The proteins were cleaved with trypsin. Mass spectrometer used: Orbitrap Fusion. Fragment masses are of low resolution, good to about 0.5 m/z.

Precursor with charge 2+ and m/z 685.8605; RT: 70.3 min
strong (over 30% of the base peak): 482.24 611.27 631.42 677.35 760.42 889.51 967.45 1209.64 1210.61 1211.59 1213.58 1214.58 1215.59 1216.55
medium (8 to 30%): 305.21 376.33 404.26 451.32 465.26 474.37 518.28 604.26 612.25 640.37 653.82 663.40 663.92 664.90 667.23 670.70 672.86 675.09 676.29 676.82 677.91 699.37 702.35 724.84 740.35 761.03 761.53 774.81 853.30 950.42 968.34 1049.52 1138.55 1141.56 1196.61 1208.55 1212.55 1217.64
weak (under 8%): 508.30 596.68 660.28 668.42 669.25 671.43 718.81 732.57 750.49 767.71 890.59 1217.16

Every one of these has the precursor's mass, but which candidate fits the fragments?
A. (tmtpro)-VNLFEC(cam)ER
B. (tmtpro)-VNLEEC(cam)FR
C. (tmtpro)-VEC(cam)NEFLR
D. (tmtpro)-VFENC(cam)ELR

The answer is (tmtpro)-VNLEEC(cam)FR, option B. Matched b and y ion counts: 7 for A, 12 for B, 4 for C and 3 for D.

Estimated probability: 0.99
Fragment annotation: y_2-NH3 (305.21); a_1 (376.33); b_1 (404.26); y_3-NH3 (465.26); y_3 (482.24); b_2 (518.28); y_4 (611.27); y_4 iso1 (612.25); b_3 (631.42); prec-H2O²⁺ (676.82); a_4 (732.57); y_5 (740.35); b_4 (760.42); y_6 (853.30); b_5 (889.51); b_5 iso1 (890.59); y_7-NH3 (950.42); y_7 (967.45); y_7 iso1 (968.34); b_6 (1049.52); b_7 (1196.61)